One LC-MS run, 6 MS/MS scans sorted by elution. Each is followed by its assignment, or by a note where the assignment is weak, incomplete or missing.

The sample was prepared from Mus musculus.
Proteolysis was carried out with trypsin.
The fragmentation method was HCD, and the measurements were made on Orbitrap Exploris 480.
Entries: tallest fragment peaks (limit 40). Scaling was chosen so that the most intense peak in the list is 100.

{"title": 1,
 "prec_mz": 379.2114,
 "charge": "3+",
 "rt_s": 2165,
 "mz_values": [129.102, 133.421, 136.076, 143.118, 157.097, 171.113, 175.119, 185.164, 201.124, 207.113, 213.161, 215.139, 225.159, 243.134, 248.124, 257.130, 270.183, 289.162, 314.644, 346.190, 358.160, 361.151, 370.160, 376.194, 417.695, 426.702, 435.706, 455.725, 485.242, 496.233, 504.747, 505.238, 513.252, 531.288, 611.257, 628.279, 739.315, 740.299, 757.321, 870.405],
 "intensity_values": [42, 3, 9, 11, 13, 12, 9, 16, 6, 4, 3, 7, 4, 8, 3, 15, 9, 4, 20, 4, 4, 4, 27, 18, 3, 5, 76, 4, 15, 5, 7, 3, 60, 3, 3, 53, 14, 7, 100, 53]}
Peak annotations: none
Candidate: no confident match

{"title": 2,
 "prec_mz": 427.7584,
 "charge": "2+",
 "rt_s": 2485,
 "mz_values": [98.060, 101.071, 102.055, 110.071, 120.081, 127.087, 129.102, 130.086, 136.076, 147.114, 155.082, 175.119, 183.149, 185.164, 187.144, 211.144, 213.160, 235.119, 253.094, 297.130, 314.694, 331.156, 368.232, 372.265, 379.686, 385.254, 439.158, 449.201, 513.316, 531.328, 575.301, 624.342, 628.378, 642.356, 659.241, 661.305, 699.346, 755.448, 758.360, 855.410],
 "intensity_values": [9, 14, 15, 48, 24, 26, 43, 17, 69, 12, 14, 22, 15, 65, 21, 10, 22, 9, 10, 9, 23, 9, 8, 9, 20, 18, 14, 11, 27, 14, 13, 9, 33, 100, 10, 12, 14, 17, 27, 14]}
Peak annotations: 642.356 -> y5 | 185.164 -> a2 | 513.316 -> y4 | 213.160 -> b2 | 175.119 -> y1 | 385.254 -> y3 | 755.448 -> y6 | 102.055 -> immonium E | 101.071 -> immonium Q | 624.342 -> y5-H2O | 368.232 -> y3-NH3
Candidate: VIEQPIR (high)
Mods: none
Precursor error: +0.1 ppm
Intensity explained: 36%
Order taken from the database: P5-I6

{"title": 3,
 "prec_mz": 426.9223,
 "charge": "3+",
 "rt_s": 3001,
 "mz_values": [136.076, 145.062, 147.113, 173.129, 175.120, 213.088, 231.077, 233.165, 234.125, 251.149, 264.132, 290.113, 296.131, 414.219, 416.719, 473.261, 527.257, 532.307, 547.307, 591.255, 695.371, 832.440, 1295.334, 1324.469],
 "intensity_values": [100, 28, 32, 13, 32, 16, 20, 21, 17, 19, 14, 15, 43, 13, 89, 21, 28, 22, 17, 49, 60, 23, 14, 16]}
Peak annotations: none
Candidate: no reliable match

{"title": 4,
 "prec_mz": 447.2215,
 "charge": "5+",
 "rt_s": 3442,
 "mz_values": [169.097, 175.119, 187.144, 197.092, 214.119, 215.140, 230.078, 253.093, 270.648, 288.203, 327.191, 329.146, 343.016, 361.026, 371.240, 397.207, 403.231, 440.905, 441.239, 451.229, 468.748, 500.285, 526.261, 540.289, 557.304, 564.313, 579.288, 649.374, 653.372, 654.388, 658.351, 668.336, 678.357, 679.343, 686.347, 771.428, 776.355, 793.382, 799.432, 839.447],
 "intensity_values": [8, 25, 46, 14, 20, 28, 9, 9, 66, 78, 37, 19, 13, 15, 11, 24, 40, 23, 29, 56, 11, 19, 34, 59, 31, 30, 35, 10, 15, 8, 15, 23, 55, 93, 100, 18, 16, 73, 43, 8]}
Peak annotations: none
Candidate: none found

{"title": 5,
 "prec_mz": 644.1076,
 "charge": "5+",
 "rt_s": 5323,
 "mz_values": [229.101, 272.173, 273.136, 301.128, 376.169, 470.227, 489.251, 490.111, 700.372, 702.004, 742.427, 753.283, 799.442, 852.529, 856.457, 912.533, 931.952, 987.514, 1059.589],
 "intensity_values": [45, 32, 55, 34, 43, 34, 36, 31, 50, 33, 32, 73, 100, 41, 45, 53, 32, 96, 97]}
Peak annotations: none
Candidate: no reliable match
Seems to contain ions of: PMFIVNTNVPR, charge 2, m/z 644.35; its peaks: 229.101 -> b2 | 272.173 -> y2 | 376.169 -> b3 | 489.251 -> b4 | 700.372 -> y6 | 799.442 -> y7 | 1059.589 -> y9

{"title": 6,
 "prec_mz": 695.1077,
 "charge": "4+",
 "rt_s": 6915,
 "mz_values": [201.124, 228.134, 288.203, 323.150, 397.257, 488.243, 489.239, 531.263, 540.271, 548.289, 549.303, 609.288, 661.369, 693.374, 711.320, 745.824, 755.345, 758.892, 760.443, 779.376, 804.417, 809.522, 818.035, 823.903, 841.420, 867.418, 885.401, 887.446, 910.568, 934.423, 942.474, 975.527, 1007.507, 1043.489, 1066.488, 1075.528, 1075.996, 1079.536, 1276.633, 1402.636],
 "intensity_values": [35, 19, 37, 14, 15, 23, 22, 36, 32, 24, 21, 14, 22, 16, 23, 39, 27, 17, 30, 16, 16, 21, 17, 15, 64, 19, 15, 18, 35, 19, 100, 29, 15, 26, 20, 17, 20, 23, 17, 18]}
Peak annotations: 745.824 -> b13-H2O++ | 910.568 -> y8 | 711.320 -> b12++ | 809.522 -> y7 | 934.423 -> b16++ | 397.257 -> y3 | 885.401 -> b7
Candidate: MPWQNVEHVGDQSPYVTSVILHIK (low)